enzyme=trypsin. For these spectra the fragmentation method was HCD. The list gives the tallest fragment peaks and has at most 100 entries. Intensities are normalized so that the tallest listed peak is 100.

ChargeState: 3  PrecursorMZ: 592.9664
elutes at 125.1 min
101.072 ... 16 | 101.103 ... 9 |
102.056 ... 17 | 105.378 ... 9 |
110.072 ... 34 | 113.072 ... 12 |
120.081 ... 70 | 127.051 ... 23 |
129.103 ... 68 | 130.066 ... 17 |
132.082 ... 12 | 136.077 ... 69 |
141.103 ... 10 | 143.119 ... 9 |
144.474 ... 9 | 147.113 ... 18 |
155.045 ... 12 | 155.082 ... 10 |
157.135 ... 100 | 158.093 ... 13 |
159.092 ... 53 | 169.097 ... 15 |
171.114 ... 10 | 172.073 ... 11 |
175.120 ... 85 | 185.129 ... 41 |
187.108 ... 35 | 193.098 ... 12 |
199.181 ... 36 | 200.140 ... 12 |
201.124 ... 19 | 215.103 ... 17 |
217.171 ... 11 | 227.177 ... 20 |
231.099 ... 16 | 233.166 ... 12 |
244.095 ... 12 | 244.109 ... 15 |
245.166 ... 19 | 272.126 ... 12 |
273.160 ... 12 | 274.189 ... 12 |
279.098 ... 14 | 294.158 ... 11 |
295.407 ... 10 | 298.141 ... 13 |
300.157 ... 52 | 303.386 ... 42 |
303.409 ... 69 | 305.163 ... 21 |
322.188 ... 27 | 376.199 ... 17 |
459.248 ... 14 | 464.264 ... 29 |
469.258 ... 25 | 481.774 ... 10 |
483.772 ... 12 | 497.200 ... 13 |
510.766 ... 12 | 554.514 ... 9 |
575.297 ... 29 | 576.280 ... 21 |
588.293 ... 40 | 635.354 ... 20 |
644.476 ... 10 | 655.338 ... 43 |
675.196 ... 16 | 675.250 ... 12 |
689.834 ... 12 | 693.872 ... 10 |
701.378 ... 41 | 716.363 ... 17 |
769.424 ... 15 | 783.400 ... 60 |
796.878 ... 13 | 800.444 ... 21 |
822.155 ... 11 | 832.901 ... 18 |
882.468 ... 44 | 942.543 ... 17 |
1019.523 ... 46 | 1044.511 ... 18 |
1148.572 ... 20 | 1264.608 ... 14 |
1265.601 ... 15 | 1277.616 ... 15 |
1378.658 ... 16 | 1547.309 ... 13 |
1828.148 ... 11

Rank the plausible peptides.
LADVTEEHVQWFFR - 99%

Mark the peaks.
| m/z | ion |
|---|---|
| 157.135 | a2 |
| 175.120 | y1 |
| 120.081 | immonium F |
| 783.400 | y5 |
| 159.092 | immonium W |
| 300.157 | b3 |
| 1019.523 | y7 |
| 882.468 | y6 |
| 655.338 | y4 |
| 185.129 | b2 |
| 110.072 | immonium H |
| 322.188 | y2 |
| 469.258 | y3 |
| 305.163 | y2-17 |
| 1148.572 | y8 |
| 102.056 | immonium E |
| 1378.658 | y10 |
| 101.072 | immonium Q |
| 1277.616 | y9 |
| 796.878 | y12^2 |
| 497.200 | TEEH internal |
| 158.093 | y1-17 |
| 689.834 | y10^2 |

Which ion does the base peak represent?
Peak at m/z 157.135, assigned a2: the first 2 residues (LA), charge 1+, minus CO.

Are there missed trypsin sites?
No.

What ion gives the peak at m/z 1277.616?
The identity of the m/z 1277.616 peak is y9: the last 9 residues (EEHVQWFFR), charge 1+.